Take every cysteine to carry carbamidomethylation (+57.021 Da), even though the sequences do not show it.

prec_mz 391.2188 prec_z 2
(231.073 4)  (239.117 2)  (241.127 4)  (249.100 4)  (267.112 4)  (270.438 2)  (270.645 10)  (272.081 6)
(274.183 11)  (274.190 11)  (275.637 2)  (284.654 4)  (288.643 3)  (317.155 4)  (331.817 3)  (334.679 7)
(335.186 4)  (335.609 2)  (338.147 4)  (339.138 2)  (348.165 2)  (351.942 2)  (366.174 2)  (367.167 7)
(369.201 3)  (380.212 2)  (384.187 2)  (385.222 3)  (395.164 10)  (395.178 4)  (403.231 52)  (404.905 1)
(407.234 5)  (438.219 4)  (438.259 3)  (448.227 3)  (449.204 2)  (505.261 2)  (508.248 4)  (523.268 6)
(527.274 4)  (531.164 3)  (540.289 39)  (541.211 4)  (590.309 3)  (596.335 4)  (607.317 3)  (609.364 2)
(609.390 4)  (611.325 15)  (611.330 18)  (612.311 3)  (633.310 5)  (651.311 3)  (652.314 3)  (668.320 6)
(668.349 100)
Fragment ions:
274.190 → y2+
403.231 → y3+
540.289 → y4+
270.645 → y4++
611.325 → y5+
668.349 → y6+
334.679 → y6++
508.248 → b5+
607.317 → b6+
385.222 → y3-H2O+
523.268 → y4-NH3+
651.311 → y6-NH3+
338.147 → int(AHE)
Proposed peptide: IGAHEVR (confidence 0.99)
Cleavages seen: 6 of 6
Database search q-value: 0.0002
Organism: Caulobacter vibrioides
Neutral mass: 780.423 Da

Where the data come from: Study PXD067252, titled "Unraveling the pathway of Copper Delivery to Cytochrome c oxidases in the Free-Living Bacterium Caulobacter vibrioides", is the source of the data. Source species: Caulobacter vibrioides NA1000. Peptides were produced with trypsin as the protease. Spectra were acquired on timsTOF Pro.